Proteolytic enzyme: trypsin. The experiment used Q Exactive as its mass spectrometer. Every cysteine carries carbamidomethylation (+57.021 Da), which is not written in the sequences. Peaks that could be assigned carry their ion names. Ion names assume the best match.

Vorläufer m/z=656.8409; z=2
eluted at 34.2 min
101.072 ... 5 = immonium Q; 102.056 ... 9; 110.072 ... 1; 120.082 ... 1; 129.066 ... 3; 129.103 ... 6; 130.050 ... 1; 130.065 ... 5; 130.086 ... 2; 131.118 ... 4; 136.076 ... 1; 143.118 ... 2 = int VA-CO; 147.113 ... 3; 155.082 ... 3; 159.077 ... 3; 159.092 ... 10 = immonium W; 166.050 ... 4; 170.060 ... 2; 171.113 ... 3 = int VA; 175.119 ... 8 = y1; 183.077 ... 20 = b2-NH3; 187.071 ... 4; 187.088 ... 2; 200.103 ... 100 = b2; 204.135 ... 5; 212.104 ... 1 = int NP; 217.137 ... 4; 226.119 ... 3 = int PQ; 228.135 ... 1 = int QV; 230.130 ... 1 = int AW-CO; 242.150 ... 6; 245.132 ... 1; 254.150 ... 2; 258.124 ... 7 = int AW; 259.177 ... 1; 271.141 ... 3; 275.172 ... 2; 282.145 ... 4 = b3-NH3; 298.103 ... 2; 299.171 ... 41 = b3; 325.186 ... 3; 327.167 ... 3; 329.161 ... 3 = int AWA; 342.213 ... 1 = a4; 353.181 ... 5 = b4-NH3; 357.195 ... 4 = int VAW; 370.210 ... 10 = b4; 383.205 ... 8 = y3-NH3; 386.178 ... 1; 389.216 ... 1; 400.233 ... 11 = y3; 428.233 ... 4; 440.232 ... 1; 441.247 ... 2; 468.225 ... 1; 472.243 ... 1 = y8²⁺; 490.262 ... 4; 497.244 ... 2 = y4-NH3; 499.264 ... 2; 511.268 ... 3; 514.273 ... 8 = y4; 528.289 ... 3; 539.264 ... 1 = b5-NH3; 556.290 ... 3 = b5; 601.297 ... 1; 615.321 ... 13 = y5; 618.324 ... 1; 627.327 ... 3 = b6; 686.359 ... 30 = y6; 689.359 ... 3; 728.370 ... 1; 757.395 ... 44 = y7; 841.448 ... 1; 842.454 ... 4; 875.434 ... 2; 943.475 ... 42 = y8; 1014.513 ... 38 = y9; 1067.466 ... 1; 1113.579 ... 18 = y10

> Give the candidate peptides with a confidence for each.
* AQVAWAATNPQR	0.99

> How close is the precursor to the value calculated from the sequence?
That is an error of -0.9 ppm, since the calculated m/z is 656.8415.